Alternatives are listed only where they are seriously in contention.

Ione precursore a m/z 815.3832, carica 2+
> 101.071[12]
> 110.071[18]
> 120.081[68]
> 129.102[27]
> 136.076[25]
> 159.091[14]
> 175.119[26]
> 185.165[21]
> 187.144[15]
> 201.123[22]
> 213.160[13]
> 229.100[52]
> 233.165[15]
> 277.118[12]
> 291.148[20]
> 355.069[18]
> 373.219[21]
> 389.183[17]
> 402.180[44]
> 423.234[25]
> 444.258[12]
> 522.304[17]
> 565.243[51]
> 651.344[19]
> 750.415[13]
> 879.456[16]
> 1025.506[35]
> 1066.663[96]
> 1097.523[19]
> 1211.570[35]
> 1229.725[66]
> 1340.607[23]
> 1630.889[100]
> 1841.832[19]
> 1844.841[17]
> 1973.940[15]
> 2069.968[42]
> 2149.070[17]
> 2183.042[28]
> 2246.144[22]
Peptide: AAFENW(diox)EVEVTFR
How sure: 90%
Explained intensity: 24%
Backbone bonds with an ion: 9 of 12
Source protein: Protein ERGIC-53 (LMAN1, P49257)
Position in protein: 99-111
Protein's organism: Homo sapiens
Neutral mass: 1628.752 Da
Order taken from the database: A1-F3, T11-F12
Peak assignments: 175.119 -> y1, 423.234 -> y3, 522.304 -> y4, 651.344 -> y5, 750.415 -> y6, 879.456 -> y7, 1097.523 -> y8, 1211.570 -> y9, 1340.607 -> y10, 120.081 -> immonium F, 159.091 -> immonium W

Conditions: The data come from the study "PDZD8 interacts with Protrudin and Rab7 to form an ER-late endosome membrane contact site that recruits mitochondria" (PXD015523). Source organism: Homo sapiens. Sample details: strain: HCT116; material: cells; treatment: DSP crosslinking; extract: immunoprecipitation, on-bead tryptic digest. Protease used: trypsin. Tandem mass spectra were obtained on Q Exactive Plus. Charge deconvolution was applied to those fragments whose charge was readable.